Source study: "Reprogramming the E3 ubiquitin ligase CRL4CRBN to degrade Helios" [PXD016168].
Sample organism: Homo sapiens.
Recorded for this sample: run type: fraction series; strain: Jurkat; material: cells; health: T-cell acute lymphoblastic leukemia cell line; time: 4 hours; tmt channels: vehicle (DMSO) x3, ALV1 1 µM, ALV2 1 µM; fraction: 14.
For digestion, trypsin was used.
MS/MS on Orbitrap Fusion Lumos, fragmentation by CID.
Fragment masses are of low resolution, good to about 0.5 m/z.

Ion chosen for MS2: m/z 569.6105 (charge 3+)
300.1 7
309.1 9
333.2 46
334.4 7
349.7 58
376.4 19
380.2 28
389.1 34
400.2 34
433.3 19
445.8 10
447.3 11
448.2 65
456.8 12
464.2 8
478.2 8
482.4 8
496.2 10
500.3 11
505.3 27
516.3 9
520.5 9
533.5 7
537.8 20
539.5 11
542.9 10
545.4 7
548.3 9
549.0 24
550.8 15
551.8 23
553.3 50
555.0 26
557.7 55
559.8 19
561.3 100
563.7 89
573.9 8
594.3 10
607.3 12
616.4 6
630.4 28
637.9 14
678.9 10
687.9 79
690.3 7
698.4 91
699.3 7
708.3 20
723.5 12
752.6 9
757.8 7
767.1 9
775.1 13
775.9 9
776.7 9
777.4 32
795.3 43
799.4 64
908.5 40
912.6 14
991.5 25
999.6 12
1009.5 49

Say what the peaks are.
333.2  y3 +ASR
448.2  y4 +D
561.3  y5 +L
698.4  y6 +H
349.7  y6++
799.4  y7 +T
400.2  y7++
912.6  y8 +L
456.8  y8++
999.6  y9 +S
500.3  y9++
550.8  y10++ +T
447.3  b2 +(tmt)-GC(cam)
607.3  b3 +C(cam)
708.3  b4 +T
795.3  b5 +S
908.5  b6 +L
1009.5  b7 +T
505.3  b7++
573.9  b8++ +H
630.4  b9++ +L
687.9  b10++ +D
723.5  b11++ +A
767.1  b12++ +S
690.3  b4-H2O
445.8  b6-H2O++
496.2  b7-H2O++
678.9  b10-H2O++
757.8  b12-H2O++
563.7  parent-H2O+++
699.3  y6 iso1

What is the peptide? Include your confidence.
  (tmt)-GC(cam)C(cam)TSLTHLDASR (0.99)

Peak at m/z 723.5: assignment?
m/z 723.5 is labelled b11++, which refers to the first 11 residues (GCCTSLTHLDA), charge 2+.

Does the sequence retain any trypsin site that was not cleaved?
No missed sites.